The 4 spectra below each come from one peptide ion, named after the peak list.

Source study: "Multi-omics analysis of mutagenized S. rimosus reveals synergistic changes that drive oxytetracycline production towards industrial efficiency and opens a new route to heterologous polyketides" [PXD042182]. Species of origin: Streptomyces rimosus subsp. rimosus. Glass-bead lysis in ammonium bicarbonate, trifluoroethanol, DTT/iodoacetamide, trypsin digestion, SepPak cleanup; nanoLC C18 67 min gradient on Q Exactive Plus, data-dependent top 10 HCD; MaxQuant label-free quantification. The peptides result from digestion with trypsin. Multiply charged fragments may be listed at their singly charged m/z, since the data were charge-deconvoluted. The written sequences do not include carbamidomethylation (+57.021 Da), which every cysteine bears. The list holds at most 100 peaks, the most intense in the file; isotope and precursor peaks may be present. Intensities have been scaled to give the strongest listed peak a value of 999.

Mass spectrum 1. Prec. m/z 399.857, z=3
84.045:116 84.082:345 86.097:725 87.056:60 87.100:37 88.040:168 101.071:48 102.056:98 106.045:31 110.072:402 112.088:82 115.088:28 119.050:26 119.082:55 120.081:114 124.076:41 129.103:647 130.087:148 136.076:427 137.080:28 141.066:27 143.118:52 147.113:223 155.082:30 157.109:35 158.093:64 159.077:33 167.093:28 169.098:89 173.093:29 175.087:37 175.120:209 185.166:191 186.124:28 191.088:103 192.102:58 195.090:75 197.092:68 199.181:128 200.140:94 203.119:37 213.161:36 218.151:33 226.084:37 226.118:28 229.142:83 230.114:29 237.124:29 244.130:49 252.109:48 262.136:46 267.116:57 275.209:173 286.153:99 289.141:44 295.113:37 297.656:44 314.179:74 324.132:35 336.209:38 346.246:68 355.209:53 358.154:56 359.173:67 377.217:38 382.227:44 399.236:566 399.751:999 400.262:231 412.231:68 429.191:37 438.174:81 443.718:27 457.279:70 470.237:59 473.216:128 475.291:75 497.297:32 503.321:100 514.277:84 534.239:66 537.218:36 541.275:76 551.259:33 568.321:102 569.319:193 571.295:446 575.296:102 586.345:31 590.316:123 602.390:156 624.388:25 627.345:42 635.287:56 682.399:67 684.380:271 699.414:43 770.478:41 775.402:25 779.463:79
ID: M(ox)FQNADEAKK
P(correct): 90%
Runners-up: none
Neutral mass: 1196.549 Da
Matched peaks: Imm-E-H2O 84.045, Imm-K-NH3 84.082, Imm-N 87.056, Imm-D 88.040, Imm-Q 101.071, Imm-E 102.056, Imm-F 120.081, y1-H2O+ 129.103, y1-NH3+ 130.087, y1+ 147.113, y4-H2O++ 229.142, a2+ 267.116, y2+ 275.209, b2+ 295.113, y3+ 346.246, b3-CH4SO+ 359.173, y8-NH3++ 443.718, y4-H2O+ 457.279, b4-CH4SO+ 473.216, y4+ 475.291, b4+ 537.218, y5+ 590.316, y7+ 775.402

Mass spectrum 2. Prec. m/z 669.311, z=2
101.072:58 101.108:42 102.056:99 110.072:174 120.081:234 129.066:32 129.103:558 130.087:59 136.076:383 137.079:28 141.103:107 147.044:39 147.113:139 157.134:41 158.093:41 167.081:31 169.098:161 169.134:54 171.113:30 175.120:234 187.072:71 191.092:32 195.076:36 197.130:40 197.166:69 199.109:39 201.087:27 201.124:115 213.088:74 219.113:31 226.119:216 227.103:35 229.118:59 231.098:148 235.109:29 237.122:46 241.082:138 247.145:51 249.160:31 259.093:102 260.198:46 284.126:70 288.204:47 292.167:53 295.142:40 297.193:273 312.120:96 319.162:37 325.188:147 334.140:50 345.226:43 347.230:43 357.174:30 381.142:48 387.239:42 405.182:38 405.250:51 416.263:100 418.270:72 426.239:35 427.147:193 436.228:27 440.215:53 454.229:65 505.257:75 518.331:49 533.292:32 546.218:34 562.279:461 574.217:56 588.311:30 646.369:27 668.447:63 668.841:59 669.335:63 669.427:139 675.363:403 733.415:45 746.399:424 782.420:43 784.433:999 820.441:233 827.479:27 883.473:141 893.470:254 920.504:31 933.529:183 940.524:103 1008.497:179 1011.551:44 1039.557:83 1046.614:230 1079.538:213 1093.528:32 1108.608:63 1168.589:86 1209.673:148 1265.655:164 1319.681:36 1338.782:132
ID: EEADFALGCGIR
P(correct): 99%
Runners-up: none
Neutral mass: 1336.607 Da
Matched peaks: a1+ 102.056, Imm-F 120.081, y1-NH3+ 158.093, y1+ 175.120, a2+ 231.098, b2-H2O+ 241.082, b2+ 259.093, y2+ 288.204, b3-H2O+ 312.120, ADF internal 334.140, y3+ 345.226, b4-H2O+ 427.147, y4+ 505.257, y5+ 562.279, b5-H2O+ 574.217, y6+ 675.363, y7+ 746.399, y8+ 893.470, y9+ 1008.497, y10+ 1079.538

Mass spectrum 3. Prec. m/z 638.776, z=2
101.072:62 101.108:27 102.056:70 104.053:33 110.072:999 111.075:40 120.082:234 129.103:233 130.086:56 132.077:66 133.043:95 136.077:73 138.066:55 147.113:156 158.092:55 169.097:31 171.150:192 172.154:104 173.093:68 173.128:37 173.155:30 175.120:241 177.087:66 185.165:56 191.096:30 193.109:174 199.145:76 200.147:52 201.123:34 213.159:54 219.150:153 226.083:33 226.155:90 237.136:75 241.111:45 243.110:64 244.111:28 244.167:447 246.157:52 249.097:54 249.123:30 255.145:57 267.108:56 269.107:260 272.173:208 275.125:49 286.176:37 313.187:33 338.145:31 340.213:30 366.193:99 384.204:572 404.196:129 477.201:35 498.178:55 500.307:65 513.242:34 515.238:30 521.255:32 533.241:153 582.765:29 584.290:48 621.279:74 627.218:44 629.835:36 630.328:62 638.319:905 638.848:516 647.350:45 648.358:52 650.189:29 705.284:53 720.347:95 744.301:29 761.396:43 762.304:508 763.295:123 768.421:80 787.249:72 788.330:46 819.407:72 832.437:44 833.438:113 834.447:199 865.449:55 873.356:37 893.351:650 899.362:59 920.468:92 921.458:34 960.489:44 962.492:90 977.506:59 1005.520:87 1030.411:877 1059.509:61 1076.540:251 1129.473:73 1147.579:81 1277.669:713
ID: FVHMGGDECPK
P(correct): 99%
Runners-up: none
Neutral mass: 1275.537 Da
Matched peaks: Imm-K 101.108, Imm-E 102.056, Imm-M 104.053, Imm-H 110.072, Imm-H isotope 111.075, Imm-F 120.082, y1-H2O+ 129.103, y1-NH3+ 130.086, Imm-C(cam) 133.043, y1+ 147.113, a2+ 219.150, y2-H2O+ 226.155, VH internal 237.136, HM-CO internal 241.111, y2+ 244.167, HM internal 269.107, b3-H2O+ 366.193, b3+ 384.204, y3+ 404.196, b4+ 515.238, y4+ 533.241, y6+ 705.284, b7+ 744.301, y7+ 762.304, b8+ 873.356, y8+ 893.351, y9+ 1030.411, y10+ 1129.473

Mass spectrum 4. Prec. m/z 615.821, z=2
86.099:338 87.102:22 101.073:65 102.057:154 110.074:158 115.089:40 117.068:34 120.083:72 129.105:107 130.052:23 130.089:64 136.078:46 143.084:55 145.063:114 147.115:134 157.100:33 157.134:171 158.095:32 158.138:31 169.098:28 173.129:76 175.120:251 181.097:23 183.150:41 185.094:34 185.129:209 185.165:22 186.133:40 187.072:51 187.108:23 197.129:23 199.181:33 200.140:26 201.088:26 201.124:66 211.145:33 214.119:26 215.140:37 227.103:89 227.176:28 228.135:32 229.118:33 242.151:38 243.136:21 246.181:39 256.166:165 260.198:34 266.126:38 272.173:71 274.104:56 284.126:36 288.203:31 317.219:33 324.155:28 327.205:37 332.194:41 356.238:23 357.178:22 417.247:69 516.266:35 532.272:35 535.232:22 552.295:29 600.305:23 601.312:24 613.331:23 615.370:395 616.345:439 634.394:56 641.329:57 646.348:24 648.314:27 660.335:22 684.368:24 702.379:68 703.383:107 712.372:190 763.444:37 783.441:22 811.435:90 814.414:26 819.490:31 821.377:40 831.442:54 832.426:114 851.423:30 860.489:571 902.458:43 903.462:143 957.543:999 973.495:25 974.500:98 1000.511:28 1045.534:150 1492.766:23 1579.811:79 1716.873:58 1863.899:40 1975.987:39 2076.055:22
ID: SGEPPEGFLAVK
P(correct): 99%
Runners-up: none
Neutral mass: 1229.627 Da
Matched peaks: Imm-L/I 86.099, Imm-L/I isotope 87.102, a2+ 117.068, Imm-F 120.083, y1-NH3+ 130.089, b2+ 145.063, y1+ 147.115, y2+ 246.181, b3+ 274.104, GEP internal 284.126, y3+ 317.219, EPP internal 324.155, y6+ 634.394, PPEGFL internal 641.329, y7+ 763.444, y8+ 860.489, y9+ 957.543